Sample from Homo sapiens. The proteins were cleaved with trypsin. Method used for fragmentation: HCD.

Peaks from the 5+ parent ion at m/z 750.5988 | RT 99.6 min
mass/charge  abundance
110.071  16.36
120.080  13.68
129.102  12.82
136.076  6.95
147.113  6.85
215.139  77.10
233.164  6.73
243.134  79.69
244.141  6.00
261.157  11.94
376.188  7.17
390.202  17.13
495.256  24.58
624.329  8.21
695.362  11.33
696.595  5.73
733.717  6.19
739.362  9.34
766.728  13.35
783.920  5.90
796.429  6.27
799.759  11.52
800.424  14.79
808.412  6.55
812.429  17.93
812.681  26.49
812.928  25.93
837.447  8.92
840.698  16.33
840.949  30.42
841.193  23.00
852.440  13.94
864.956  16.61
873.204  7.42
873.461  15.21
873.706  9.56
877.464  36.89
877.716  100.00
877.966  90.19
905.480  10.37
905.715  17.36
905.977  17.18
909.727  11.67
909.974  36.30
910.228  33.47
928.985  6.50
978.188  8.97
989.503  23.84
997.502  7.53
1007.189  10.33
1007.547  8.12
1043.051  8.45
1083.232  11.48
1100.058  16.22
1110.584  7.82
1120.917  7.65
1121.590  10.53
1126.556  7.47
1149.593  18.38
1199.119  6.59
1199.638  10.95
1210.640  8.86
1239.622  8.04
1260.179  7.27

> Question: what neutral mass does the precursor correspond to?
3747.958 Da, i.e. (m/z − 1.00728) × 5.

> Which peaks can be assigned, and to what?
m/z 147.113: y1
m/z 261.157: y2
m/z 624.329: y5
m/z 739.362: y6
m/z 852.440: y7
m/z 989.503: y8
m/z 495.256: y8^2
m/z 796.429: y13^2
m/z 864.956: y14^2
m/z 928.985: y15^2
m/z 695.362: y17^3
m/z 1100.058: y18^2
m/z 733.717: y18^3
m/z 1149.593: y19^2
m/z 766.728: y19^3
m/z 1199.119: y20^2
m/z 799.759: y20^3
m/z 837.447: y21^3
m/z 243.134: b2
m/z 390.202: b3
m/z 1126.556: b10
m/z 1239.622: b11
m/z 129.102: y1-H2O
m/z 800.424: b7-H2O
m/z 215.139: a2
m/z 376.188: int FLD
m/z 110.071: H immonium
m/z 120.080: F immonium
m/z 136.076: Y immonium

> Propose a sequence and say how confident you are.
IEFLDLSHNGLLVVDNLQHLYNLVHLDLSYNK (confident, 99%)